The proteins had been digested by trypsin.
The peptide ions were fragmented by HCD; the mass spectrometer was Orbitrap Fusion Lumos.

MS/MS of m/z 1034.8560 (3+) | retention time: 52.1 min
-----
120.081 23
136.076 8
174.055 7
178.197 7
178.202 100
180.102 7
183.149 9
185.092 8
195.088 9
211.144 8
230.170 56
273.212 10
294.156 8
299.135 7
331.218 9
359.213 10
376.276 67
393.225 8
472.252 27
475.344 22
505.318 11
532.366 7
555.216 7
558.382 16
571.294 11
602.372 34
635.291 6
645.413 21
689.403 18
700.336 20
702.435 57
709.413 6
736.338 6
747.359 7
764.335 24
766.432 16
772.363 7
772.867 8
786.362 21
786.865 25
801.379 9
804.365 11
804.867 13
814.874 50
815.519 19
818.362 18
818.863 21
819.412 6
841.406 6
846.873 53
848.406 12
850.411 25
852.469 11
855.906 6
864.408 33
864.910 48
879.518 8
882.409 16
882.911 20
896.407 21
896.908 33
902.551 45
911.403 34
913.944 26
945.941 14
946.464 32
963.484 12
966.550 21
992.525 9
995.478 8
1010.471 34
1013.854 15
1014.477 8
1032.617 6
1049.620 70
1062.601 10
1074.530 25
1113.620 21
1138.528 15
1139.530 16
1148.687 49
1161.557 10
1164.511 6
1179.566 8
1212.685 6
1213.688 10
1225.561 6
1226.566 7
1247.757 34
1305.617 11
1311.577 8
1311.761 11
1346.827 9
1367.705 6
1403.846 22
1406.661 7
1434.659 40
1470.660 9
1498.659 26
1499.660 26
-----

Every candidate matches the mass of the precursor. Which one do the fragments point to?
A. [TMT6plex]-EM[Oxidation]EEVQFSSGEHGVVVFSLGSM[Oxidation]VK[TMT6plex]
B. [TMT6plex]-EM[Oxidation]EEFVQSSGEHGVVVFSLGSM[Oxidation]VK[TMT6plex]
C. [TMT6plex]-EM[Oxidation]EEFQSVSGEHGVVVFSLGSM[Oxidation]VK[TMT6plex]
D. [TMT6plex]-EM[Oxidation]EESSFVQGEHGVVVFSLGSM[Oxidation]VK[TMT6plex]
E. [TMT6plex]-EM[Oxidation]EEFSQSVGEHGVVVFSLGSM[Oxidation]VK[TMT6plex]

B: [TMT6plex]-EM[Oxidation]EEFVQSSGEHGVVVFSLGSM[Oxidation]VK[TMT6plex].

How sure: 99%
Interpreted peaks: 376.28 is y1, 475.34 is y2, 709.41 is y4, 766.43 is y5, 879.52 is y6, 966.55 is y7, 1113.62 is y8, 1212.69 is y9, 1311.76 is y10, 359.21 is b1, 635.29 is b3, 764.34 is b4, 911.40 is b5, 1010.47 is b6, 1138.53 is b7, 1225.56 is b8, 1498.66 is b11, 818.36 is b12^2, 846.87 is b13^2, 896.41 is b14^2, 945.94 is b15^2, 995.48 is b16^2, 558.38 is y3-64, 645.41 is y4-64, 702.44 is y5-64, 815.52 is y6-64, 902.55 is y7-64, 1049.62 is y8-64, 1148.69 is y9-64, 1247.76 is y10-64, 1346.83 is y11-64, 1403.85 is y12-64, 571.29 is b3-64, 700.34 is b4-64, 1074.53 is b7-64, 1161.56 is b8-64, 1434.66 is b11-64, 1305.62 is b22-18^2, 331.22 is a1, 736.34 is a4, 1470.66 is a11, 294.16 is int(HGV), 393.23 is int(HGVV), 120.08 is imm(F), 230.17 is intact tag, 818.86 is b12^2 M+1, 896.91 is b14^2 M+1, 1139.53 is b7 M+1, 1226.57 is b8 M+1, 1499.66 is b11 M+1